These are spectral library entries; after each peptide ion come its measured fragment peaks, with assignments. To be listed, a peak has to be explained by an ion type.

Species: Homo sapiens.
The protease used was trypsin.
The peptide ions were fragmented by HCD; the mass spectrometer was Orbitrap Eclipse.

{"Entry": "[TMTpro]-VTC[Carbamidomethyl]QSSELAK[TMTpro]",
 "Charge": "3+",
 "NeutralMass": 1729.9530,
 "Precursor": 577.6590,
 "masses": [199.071, 217.081, 253.169, 261.681, 289.096, 305.214, 376.288, 404.282, 451.319, 487.319, 505.330, 522.356, 635.440, 637.364, 647.349, 665.360, 746.472, 764.480, 765.423, 793.418, 851.512, 880.449, 949.472, 967.482, 1068.528, 1096.523],
 "heights": [105, 79, 52, 45, 72, 214, 125, 526, 751, 195, 651, 999, 277, 74, 57, 360, 65, 55, 50, 193, 71, 113, 81, 67, 45, 120],
 "ion": ["internal SE-H2O", "internal SE", "y2-NH3++", "y2++", "internal C[Carbamidomethyl]Q", "cleaved tag", "a1", "b1", "y1", "b2-H2O", "b2", "y2", "y3", "a3", "b3-H2O", "b3", "y4-H2O", "y4", "a4", "b4", "y5", "b5", "b6-H2O", "b6", "a7", "b7"]}
ID confidence: 99%

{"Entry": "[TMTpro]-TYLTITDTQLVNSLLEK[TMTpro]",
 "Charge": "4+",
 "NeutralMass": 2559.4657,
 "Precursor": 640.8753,
 "masses": [136.076, 187.144, 197.128, 199.071, 202.082, 215.139, 217.082, 230.113, 281.679, 305.214, 327.130, 345.140, 406.262, 451.320, 541.330, 551.315, 562.352, 569.325, 580.362, 654.414, 682.409, 693.446, 765.446, 783.456, 806.530, 878.532, 896.543, 997.587, 1007.604, 1112.615],
 "heights": [106, 111, 93, 117, 88, 150, 130, 186, 95, 189, 75, 79, 640, 885, 83, 77, 172, 681, 999, 75, 606, 594, 687, 731, 96, 110, 268, 87, 126, 83],
 "ion": ["Y immonium", "internal LT-CO", "internal LT-H2O", "internal TD-H2O", "internal NS", "internal LT", "internal TD", "internal TQ", "y2-H2O++", "cleaved tag", "internal DTQ-H2O", "internal DTQ", "b1", "y1", "a2", "b2-H2O", "y2-H2O", "b2", "y2", "a3", "b3", "y3", "b4-H2O", "b4", "y4", "b5-H2O", "b5", "b6", "y6", "b7"]}
ID confidence: 99%

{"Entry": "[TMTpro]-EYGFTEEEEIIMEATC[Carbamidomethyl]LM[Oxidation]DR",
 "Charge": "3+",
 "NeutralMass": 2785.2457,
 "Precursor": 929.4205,
 "masses": [120.080, 136.075, 175.118, 213.086, 231.097, 241.081, 243.133, 259.091, 261.090, 290.145, 305.214, 370.123, 373.181, 388.134, 406.259, 434.256, 486.266, 597.318, 646.296, 654.340, 747.344, 773.412, 801.407, 811.341, 818.381, 882.376, 884.444, 902.454, 947.422, 1011.419, 1013.481, 1031.496, 1078.461, 1142.459, 1160.539, 1191.546, 1289.584, 1290.583, 1390.626, 1418.622],
 "heights": [403, 178, 608, 147, 167, 431, 100, 601, 139, 186, 155, 114, 140, 227, 123, 443, 114, 270, 226, 674, 214, 215, 999, 191, 347, 135, 224, 587, 421, 189, 124, 728, 636, 225, 622, 318, 140, 142, 182, 548],
 "ion": ["F immonium", "Y immonium", "y1", "internal TE-H2O", "internal TE", "internal EE-H2O", "internal EI", "internal EE", "internal ME", "y2", "cleaved tag", "internal EEE-H2O", "y3-CH4SO", "internal EEE", "a1", "b1", "y4-CH4SO", "b2", "y5-CH4SO", "b3", "y6-CH4SO", "a4", "b4", "y6", "y7-CH4SO", "y7", "b5-H2O", "b5", "y8-CH4SO", "y8", "b6-H2O", "b6", "y9-CH4SO", "y9", "b7", "y10-CH4SO", "b8", "b8 isotope", "a9", "b9"]}
ID confidence: 99%

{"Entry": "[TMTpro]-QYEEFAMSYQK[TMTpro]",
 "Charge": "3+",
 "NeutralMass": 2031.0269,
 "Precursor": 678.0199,
 "masses": [120.080, 136.075, 201.069, 219.079, 219.112, 223.107, 241.081, 251.102, 259.092, 281.679, 292.129, 293.112, 305.214, 405.278, 422.155, 433.272, 451.319, 561.367, 562.351, 568.341, 579.310, 579.378, 596.336, 697.382, 725.378, 742.441, 826.426, 829.473, 836.408, 854.420, 960.513, 973.494, 1001.488, 1072.525, 1272.588],
 "heights": [540, 360, 30, 35, 27, 147, 44, 25, 54, 88, 27, 39, 173, 36, 23, 422, 523, 49, 181, 42, 28, 311, 281, 48, 386, 144, 112, 127, 32, 999, 43, 84, 278, 254, 50],
 "ion": ["F immonium", "Y immonium", "internal MS-H2O", "internal MS", "internal FA", "internal SY-CO", "internal EE-H2O", "internal SY", "internal EE", "y2-NH3++", "internal YQ", "internal YE", "cleaved tag", "a1", "internal YEE", "b1", "y1", "y2-H2O", "y2-NH3", "a2", "b2-NH3", "y2", "b2", "a3", "b3", "y3", "a4", "y4", "b4-H2O", "b4", "y5", "a5", "b5", "b6", "b8-H2O"]}
ID confidence: 99%